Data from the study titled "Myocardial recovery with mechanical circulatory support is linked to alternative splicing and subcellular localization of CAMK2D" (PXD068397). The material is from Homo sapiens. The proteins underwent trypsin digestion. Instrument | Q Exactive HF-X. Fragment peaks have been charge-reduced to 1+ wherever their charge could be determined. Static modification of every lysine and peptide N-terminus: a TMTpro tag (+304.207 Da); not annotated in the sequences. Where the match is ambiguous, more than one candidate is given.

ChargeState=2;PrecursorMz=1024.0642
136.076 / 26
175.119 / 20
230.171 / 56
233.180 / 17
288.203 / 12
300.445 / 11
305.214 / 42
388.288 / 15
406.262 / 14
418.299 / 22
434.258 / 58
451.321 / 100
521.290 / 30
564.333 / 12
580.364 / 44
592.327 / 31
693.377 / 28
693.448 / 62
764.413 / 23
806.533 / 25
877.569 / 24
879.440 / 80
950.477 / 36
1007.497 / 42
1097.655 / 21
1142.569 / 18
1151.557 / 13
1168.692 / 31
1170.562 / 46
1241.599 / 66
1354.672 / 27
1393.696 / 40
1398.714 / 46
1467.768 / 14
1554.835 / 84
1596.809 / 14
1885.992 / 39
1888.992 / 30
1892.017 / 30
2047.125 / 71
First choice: ESATADAGYAILEK (firm, 99%)
PTMs: only the fixed ones
Formula: C78[13C]14H149N17[15N]4O30
Error: +0.4 ppm
Matched intensity: 69%
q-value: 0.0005
Protein's organism: Homo sapiens
Neutral mass: 2046.114 Da
Residues the ladder does not order: none
Fragment ions: 451.321: y1, 580.364: y2, 693.448: y3, 806.533: y4, 877.569: y5, 1097.655: y7, 1168.692: y8, 434.258: b1, 521.290: b2, 592.327: b3, 693.377: b4, 764.413: b5, 879.440: b6, 950.477: b7, 1007.497: b8, 1170.562: b9, 1241.599: b10, 1354.672: b11, 1467.768: b12, 1596.809: b13, 406.262: a1, 564.333: a3, 1142.569: a9, 2047.125: p, 136.076: Imm-Y, 305.214: cleaved tag